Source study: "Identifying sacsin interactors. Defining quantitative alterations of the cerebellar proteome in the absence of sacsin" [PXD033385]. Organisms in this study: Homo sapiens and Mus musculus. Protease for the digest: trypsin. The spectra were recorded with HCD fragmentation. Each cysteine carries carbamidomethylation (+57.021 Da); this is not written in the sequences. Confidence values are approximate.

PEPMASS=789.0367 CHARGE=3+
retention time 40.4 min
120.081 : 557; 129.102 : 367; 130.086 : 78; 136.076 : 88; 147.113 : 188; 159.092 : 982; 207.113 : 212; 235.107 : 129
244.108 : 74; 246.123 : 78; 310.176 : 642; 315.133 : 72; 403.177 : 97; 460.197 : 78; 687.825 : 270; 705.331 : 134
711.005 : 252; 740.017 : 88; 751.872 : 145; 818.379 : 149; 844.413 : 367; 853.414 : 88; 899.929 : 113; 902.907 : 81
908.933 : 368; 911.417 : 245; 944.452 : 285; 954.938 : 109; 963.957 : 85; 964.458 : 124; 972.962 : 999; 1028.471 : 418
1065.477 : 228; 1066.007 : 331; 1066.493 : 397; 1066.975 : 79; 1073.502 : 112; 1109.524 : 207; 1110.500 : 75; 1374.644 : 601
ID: FSWGAEGQKPGFGYGGRASDYK
Reliability: confident
PTMs: none
Monoisotopic mass: 2364.0923 Da
Intensity explained: 84%
Fragment assignments:
120.081 : 557 (imm F); 129.102 : 367 (y1-H2O); 130.086 : 78 (y1-NH3); 136.076 : 88 (imm Y); 147.113 : 188 (y1); 159.092 : 982 (imm W); 207.113 : 212 (a2); 235.107 : 129 (b2)
244.108 : 74 (internal-WG); 246.123 : 78 (?); 310.176 : 642 (y2); 315.133 : 72 (?); 403.177 : 97 (b3-H2O); 460.197 : 78 (b4-H2O); 687.825 : 270 (y13++); 705.331 : 134 (?)
711.005 : 252 (y20+++); 740.017 : 88 (y21+++); 751.872 : 145 (y14++); 818.379 : 149 (?); 844.413 : 367 (y16++); 853.414 : 88 (y8); 899.929 : 113 (y17-H2O++); 902.907 : 81 (?)
908.933 : 368 (y17++); 911.417 : 245 (?); 944.452 : 285 (y18++); 954.938 : 109 (?); 963.957 : 85 (y19-H2O++); 964.458 : 124 (y19-NH3++); 972.962 : 999 (y19++); 1028.471 : 418 (b20++)
1065.477 : 228 (?); 1066.007 : 331 (y20++); 1066.493 : 397 (?); 1066.975 : 79 (?); 1073.502 : 112 (y10); 1109.524 : 207 (y21++); 1110.500 : 75 (?); 1374.644 : 601 (y13)